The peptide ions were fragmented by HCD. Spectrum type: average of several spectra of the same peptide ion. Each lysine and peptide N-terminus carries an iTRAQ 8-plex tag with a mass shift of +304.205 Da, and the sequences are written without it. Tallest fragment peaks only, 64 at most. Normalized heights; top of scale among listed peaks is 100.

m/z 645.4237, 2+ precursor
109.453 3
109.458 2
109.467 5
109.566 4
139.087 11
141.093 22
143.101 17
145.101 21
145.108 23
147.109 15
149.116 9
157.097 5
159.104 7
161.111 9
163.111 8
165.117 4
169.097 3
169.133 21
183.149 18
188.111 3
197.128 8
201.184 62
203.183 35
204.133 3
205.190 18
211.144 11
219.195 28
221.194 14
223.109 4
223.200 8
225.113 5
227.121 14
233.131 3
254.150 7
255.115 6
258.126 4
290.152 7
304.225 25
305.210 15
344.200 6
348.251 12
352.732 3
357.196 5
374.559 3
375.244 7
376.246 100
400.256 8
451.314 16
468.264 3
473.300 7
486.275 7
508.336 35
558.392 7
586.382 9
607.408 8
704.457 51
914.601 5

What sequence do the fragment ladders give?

Precursor (2+) at m/z 645.4237: neutral mass 1288.833 Da.

y-ion ladder, read starting at the C-terminus, from H2O plus a proton (19.018):
y1 451.314: +432.296 = K(+304.21)
y2 508.336: +57.022 = G
y3 607.408: +99.072 = V
y4 704.457: +97.049 = P
y6 914.601: +210.144 = possibly L/I + P
MH+ exceeds the last y ion by 375.24, corresponding to A with the terminal +304.21

b ladder (N-terminus first), start = proton (1.007):
b1 376.246: +375.239 = A with the terminal +304.21
b2 473.300: +97.054 = P
b3 586.382: +113.082 = L/I

This spectrum was matched to APIPVGK, which has a computed mass of 1288.833 Da. The mass differences alone cannot distinguish L from I.

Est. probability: 99%
Assigned peaks: [(451.314, "y(1) +K"), (508.336, "y(2) +G"), (607.408, "y(3) +V"), (704.457, "y(4) +P"), (352.732, "y(4) 2+"), (914.601, "y(6) +PI"), (376.246, "b(1) +A"), (473.300, "b(2) +P"), (586.382, "b(3) +I"), (348.251, "a(1)"), (558.392, "a(3)"), (254.150, "PVG internal"), (305.210, "cleaved tag")]